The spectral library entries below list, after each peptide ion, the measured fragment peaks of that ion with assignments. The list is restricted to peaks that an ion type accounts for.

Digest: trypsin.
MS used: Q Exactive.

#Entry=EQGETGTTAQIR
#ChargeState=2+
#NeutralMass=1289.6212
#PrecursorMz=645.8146
m/z (Th)	int	Ion
102.055	213	a1+
175.119	423	y1+
240.098	549	b2-H2O+
241.080	114	b2-NH3+
258.109	170	b2+
270.108	101	int GET-H2O
288.120	119	int GET
288.203	126	y2+
297.119	403	b3-H2O+
315.130	65	b3+
415.230	57	y8-H2O++
416.264	125	y3+
426.160	60	b4-H2O+
487.301	242	y4+
488.752	56	y9++
527.209	82	b5-H2O+
588.349	355	y5+
689.395	237	y6+
728.413	88	y7-H2O+
746.417	902	y7+
829.454	86	y8-H2O+
847.464	999	y8+
1015.521	90	y10-H2O+
1033.528	922	y10+
Confidence: 90%

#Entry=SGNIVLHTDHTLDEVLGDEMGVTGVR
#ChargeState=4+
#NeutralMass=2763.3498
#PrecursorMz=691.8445
m/z (Th)	int	Ion
102.055	123	imm E
104.053	199	imm M
173.056	65	int GD
175.119	164	y1+
245.077	106	int DE
259.104	122	b3+
286.139	76	int LGD
302.098	59	int GDE
331.209	199	y3+
344.193	70	a4+
372.188	113	b4+
415.232	39	y4-NH3+
432.257	495	y4+
471.258	66	b5+
531.326	170	y5+
588.350	999	y6+
644.837	55	b12++
702.350	250	b13++
719.388	317	y7+
757.863	88	b14-H2O++
766.871	758	b14++
807.400	71	b15-H2O++
816.406	409	b15++
830.421	59	y8-H2O+
848.429	80	y8+
872.952	89	b16++
950.455	42	b18-NH3++
958.976	135	b18++
1020.476	138	y10+
1023.491	102	b19++
Confidence: 99%

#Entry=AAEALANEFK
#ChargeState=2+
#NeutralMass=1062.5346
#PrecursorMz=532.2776
m/z (Th)	int	Ion
102.056	479	imm E
115.087	860	a2+
120.081	850	imm F
129.102	733	y1-H2O+
130.087	336	y1-NH3+
143.082	999	b2+
147.113	522	y1+
272.125	531	b3+
294.182	460	y2+
315.130	277	int ANE
343.163	168	b4+
405.213	164	y3-H2O+
537.267	366	y4+
608.305	703	y5+
721.390	404	y6+
792.426	515	y7+
921.467	233	y8+
Confidence: 99%

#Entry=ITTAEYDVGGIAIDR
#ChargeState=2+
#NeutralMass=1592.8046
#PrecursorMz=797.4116
m/z (Th)	int	Ion
102.056	49	imm E
136.076	130	imm Y
145.097	171	int TA-CO
155.081	60	int TA-H2O
173.092	343	int TA
175.120	590	y1+
185.092	188	int TT-H2O
187.144	350	a2+
197.129	388	b2-H2O+
201.088	150	int AE
203.103	71	int TT
215.140	307	b2+
256.130	171	int TTA-H2O
273.119	49	y2-NH3+
274.141	80	int TTA
279.098	43	int YD
284.124	120	int TAE-H2O
290.146	170	y2+
298.177	515	b3-H2O+
302.135	274	int TAE
316.187	67	b3+
351.205	43	y7++
364.150	48	int AEY
369.214	178	b4-H2O+
387.228	65	b4+
390.130	63	int EYD-H2O
403.182	197	int TTAE
403.233	75	y3+
408.141	53	int EYD
474.268	256	y4+
498.258	61	b5-H2O+
516.271	66	b5+
587.357	58	y5+
644.375	208	y6+
701.395	999	y7+
800.464	615	y8+
915.491	673	y9+
1078.554	821	y10+
1189.592	69	y11-H2O+
1207.599	492	y11+
1278.638	308	y12+
1379.684	288	y13+
1480.726	73	y14+
Confidence: 99%